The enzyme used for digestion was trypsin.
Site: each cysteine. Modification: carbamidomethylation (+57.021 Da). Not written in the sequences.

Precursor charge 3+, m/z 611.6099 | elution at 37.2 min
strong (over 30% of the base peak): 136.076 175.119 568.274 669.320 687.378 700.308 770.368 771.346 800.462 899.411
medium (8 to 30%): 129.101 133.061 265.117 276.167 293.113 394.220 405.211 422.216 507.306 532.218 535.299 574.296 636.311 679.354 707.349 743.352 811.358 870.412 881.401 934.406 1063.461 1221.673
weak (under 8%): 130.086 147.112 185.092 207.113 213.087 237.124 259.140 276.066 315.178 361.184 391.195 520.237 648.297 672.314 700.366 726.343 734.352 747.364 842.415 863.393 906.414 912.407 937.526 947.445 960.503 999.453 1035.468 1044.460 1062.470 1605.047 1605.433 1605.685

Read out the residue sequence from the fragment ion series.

With m/z 611.6099 and charge 3+, the precursor has a neutral mass of 1831.808 Da.

Here is the y series, read from the C-terminus and starting from water plus a proton (19.018):
y1 175.119: +156.101 = R
y2 276.167: +101.048 = T
y3 405.211: +129.044 = E
y4 568.274: +163.063 = Y
y5 669.320: +101.046 = T
y6 770.368: +101.048 = T
y7 899.411: +129.043 = E
y8 1062.470: +163.059 = Y
From the end of the y ladder to the whole peptide (MH+): 770.35 = a gap, not read here

With a proton (1.007) as the starting point, the b ladder from the N-terminus reads:
b 532.218: +531.211 = a gap, not read here
b 700.308: +168.090 = a gap that may be A + P (this step gives no order)
b 771.346: +71.038 = A
b 934.406: +163.060 = Y
b 1063.461: +129.055 = E

Partial sequence: [531.211 Da][168.090 Da]AYETTYETR.

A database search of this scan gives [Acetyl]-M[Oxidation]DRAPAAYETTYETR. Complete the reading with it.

The gap of 531.211 is [Acetyl]-M[Oxidation]DRA, calculated 531.211.
The gap of 168.090 is PA, calculated 168.090.
Its calculated mass is 1831.805 Da, and the precursor gives 1831.808.

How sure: firm
Identified fragments:
* 136.08 = imm(Y)
* 175.12 = y1
* 237.12 = int(TY-CO)
* 259.14 = y2-NH3
* 265.12 = int(TY)
* 276.17 = y2
* 293.11 = int(YE)
* 405.21 = y3
* 532.22 = b4
* 568.27 = y4
* 636.31 = b6-CH4SO
* 669.32 = y5
* 672.31 = a6
* 700.31 = b6
* 707.35 = b7-CH4SO
* 743.35 = a7
* 770.37 = y6
* 771.35 = b7
* 870.41 = b8-CH4SO
* 881.40 = y7-H2O
* 899.41 = y7
* 906.41 = a8
* 934.41 = b8
* 999.45 = b9-CH4SO
* 1044.46 = y8-H2O
* 1062.47 = y8
* 1063.46 = b9